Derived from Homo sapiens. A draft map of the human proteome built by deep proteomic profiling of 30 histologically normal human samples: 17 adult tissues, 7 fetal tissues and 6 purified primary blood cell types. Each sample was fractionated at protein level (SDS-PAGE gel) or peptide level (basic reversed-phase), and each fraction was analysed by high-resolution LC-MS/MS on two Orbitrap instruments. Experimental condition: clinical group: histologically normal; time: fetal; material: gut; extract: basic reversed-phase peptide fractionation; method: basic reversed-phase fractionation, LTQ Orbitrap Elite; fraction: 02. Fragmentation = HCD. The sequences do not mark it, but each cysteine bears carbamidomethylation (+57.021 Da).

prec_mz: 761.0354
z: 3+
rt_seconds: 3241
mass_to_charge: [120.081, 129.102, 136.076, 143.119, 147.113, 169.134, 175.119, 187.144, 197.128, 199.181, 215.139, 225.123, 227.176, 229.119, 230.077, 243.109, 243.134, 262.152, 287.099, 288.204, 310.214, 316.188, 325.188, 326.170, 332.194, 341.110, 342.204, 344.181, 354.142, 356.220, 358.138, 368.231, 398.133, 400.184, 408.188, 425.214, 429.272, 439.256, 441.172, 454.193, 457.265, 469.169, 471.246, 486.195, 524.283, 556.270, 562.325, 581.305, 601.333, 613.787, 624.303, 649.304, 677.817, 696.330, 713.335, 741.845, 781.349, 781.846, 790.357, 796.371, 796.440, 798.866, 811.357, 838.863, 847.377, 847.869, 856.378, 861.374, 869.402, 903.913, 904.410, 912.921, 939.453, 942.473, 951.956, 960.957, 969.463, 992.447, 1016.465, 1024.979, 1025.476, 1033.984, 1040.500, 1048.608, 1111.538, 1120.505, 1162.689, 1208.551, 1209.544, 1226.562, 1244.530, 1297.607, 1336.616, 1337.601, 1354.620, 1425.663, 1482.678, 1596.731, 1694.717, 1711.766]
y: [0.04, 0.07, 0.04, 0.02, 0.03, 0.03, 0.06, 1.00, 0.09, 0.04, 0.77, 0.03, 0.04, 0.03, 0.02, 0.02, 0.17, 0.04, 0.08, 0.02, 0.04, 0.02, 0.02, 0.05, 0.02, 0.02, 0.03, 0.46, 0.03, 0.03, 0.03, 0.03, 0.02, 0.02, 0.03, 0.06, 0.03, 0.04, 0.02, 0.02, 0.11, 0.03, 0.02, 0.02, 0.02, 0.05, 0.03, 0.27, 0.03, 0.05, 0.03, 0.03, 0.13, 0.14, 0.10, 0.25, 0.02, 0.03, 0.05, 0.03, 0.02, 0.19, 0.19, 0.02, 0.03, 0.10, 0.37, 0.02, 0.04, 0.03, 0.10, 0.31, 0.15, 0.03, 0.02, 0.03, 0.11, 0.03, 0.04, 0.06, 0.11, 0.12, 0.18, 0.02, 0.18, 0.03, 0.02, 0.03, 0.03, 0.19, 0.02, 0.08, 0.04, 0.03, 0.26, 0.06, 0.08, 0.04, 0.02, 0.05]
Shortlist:
1. TLELLDNGAGADATKDDGVYSR, 99%
Monoisotopic mass: 2280.0870 Da | Precursor error: -1.1 ppm | Explained intensity: 89% | Bond coverage: 20 of 21 | Source protein: Calcium-activated chloride channel regulator 1 (CLCA1, A8K7I4) | Location: 639-660 | Species: Homo sapiens | Residues the ladder does not order: T1-L2
Marked peaks:
136.076,imm(Y)
175.119,y1
187.144,a2
197.128,b2-H2O
199.181,int. LL-CO
215.139,b2
225.123,int. LE-H2O
227.176,int. LL
229.119,int. LD
230.077,int. DN
243.109,int. NGA
243.134,int. LE
262.152,y2
287.099,int. DNG
316.188,a3
326.170,b3-H2O
342.204,int. LLD
344.181,b3
356.220,int. LEL
358.138,int. DNGA
400.184,int. LDNG
408.188,y3-NH3
425.214,y3
429.272,a4
439.256,b4-H2O
457.265,b4
471.246,int. ELLD
524.283,y4
556.270,y10 2+
581.305,y5
613.787,y11 2+
649.304,y12 2+
677.817,y13 2+
696.330,y6
713.335,y14 2+
741.845,y15 2+
790.357,y16-NH3 2+
798.866,y16 2+
811.357,y7
847.377,y17-H2O 2+
847.869,y17-NH3 2+
856.378,y17 2+
903.913,y18-H2O 2+
904.410,y18-NH3 2+
912.921,y18 2+
939.453,y8
960.957,y19-NH3 2+
969.463,y19 2+
1024.979,y20-H2O 2+
1025.476,y20-NH3 2+
1033.984,y20 2+
1040.500,y9
1111.538,y10
1208.551,y11-H2O
1209.544,y11-NH3
1226.562,y11
1297.607,y12
1336.616,y13-H2O
1337.601,y13-NH3
1354.620,y13
1425.663,y14
1482.678,y15
1596.731,y16
1694.717,y17-NH3
1711.766,y17
Likely co-fragmented peptide: LFSHEGSSFQM(+15.99)FSSEAYGQK (3+, m/z 761.67): y1 147.113, y3 332.194, y8 869.402, b9 992.447, y9 1016.465, b10 1120.505